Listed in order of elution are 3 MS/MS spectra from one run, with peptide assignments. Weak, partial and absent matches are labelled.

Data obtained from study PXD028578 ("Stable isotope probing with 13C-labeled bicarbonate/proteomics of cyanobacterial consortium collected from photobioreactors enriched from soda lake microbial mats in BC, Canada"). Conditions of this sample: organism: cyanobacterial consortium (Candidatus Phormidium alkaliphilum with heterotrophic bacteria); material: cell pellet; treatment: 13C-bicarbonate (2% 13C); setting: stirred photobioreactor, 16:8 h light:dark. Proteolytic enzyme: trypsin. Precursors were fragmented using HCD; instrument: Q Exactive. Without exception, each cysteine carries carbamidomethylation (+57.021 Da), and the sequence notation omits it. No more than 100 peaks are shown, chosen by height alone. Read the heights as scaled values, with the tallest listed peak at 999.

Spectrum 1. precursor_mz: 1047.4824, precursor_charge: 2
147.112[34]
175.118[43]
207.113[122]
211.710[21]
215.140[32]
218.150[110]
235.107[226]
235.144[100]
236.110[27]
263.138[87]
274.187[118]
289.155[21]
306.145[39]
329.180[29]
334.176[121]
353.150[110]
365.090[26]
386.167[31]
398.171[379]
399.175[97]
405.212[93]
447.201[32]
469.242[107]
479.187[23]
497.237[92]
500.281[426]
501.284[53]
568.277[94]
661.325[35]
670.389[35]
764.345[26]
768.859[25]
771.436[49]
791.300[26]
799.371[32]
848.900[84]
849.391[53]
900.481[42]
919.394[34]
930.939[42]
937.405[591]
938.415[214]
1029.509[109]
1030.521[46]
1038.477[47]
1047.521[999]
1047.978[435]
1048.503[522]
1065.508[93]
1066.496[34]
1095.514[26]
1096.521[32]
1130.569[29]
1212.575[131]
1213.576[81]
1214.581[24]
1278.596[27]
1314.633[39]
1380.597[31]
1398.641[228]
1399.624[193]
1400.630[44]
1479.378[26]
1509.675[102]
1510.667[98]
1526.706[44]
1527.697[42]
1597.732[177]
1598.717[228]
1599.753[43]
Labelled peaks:
147.112  y1
218.150  y2
937.405  y8
1065.508  y9
1212.575  y10
1398.641  y12
1526.706  y13
1597.732  y14
799.371  y14++
848.900  y15++
235.107  b2
398.171  b3
497.237  b4
568.277  b5
329.180  y3-H2O
919.394  y8-H2O
1509.675  y13-NH3
207.113  a2
469.242  a4
1038.477  parent-H2O++
235.144  internal YV-CO
263.138  internal YV
334.176  internal AYV
386.167  internal AQGE
405.212  internal EFK
236.110  b2 13C
399.175  b3 13C
938.415  y8 13C
1213.576  y10 13C
1214.581  y10 13C2
1510.667  y13-NH3 13C
1527.697  y13 13C
Top candidate: YAYVAQGEFKPGCFED[Methyl]AK
Estimated confidence: 75%
Not ruled out: YAYVAQGEFKPGCFE[Methyl]DAK (15%)
Too few site-determining ions to place the modification firmly.
Observed mass: 2092.950 Da

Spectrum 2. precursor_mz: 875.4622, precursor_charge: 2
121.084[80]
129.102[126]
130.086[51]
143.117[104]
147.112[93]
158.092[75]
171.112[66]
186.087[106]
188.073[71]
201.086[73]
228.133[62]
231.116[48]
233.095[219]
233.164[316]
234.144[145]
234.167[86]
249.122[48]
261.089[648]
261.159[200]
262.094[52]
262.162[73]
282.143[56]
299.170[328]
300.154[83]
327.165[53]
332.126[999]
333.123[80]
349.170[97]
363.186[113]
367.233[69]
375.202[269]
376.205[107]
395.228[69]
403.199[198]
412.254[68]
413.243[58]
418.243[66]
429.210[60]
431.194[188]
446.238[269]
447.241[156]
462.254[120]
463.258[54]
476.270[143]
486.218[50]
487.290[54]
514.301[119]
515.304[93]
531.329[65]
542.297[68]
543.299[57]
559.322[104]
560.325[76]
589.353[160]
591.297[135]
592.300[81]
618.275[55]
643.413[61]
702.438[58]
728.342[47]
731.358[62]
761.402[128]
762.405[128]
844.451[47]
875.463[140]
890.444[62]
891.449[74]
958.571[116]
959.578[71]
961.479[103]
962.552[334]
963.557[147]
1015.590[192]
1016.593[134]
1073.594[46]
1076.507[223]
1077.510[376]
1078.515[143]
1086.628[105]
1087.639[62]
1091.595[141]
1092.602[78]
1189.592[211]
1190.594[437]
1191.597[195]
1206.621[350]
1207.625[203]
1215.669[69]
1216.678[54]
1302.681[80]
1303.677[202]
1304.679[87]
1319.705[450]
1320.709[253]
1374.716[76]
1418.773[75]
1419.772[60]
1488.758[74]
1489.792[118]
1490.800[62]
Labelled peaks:
147.112  y1
234.144  y2
349.170  y3
462.254  y4
591.297  y5
761.402  y7
890.444  y8
961.479  y9
1076.507  y10
1189.592  y11
1302.681  y12
261.159  b2
375.202  b3
446.238  b4
559.322  b5
129.102  y1-H2O
130.086  y1-NH3
429.210  b4-NH3
542.297  b5-NH3
233.164  a2
418.243  a4
531.329  a5
299.170  internal LNA
300.154  internal IDA
412.254  internal LNAL
234.167  a2 13C
262.162  b2 13C
376.205  b3 13C
447.241  b4 13C
463.258  y4 13C
543.299  b5-NH3 13C
560.325  b5 13C
592.300  y5 13C
762.405  y7 13C
891.449  y8 13C
1077.510  y10 13C
1078.515  y10 13C2
1190.594  y11 13C
1191.597  y11 13C2
1303.677  y12 13C
1304.679  y12 13C2
Top candidate: FLNALIDAEGIELDSK at M+2
Estimated confidence: 99%
Mods: none; Intensity explained: 42%; Observed mass: 1748.910 Da (M+2 peak); Order taken from the database: F1-L2, G10-I11

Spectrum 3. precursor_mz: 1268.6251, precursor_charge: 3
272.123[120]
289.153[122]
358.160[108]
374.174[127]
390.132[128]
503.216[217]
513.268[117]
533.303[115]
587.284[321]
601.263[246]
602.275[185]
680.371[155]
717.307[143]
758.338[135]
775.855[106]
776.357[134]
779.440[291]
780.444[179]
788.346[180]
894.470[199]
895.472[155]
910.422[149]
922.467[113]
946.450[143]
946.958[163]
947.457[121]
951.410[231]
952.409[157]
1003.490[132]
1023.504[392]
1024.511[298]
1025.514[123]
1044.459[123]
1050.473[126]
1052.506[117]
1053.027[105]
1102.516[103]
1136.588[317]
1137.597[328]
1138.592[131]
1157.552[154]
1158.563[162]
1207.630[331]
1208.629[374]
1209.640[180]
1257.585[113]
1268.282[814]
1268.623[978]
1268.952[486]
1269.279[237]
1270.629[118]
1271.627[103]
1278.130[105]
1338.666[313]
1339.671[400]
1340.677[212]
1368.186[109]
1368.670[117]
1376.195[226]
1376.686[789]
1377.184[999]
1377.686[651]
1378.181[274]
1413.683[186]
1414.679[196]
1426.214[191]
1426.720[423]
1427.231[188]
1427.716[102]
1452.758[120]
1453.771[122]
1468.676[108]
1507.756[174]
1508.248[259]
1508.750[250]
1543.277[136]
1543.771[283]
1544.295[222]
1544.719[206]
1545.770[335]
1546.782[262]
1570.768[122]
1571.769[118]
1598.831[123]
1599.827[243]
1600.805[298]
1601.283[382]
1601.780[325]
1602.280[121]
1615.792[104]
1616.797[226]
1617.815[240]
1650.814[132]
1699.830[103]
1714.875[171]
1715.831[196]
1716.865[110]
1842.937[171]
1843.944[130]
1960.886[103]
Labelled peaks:
1044.459  y8
1157.552  y9
1270.629  y10
1570.768  y13
775.855  b13++
946.450  b16++
1507.756  y26-H2O++
1158.563  b20-NH3++
776.357  b13++ 13C
946.958  b16++ 13C
947.457  b16++ 13C2
1271.627  y10 13C
1508.248  y26-H2O++ 13C
1508.750  y26-H2O++ 13C2
1571.769  y13 13C
Top candidate: MSQYIFTDRN[Deamidated]GVHIIDLVQTAQLLEDAYDYLR at M+2
Estimated confidence: 65%
Not ruled out: MSQ[Deamidated]YIFTDRNGVHIIDLVQTAQLLEDAYDYLR at M+2 (5%)
Observed mass: 3802.853 Da (M+2 peak)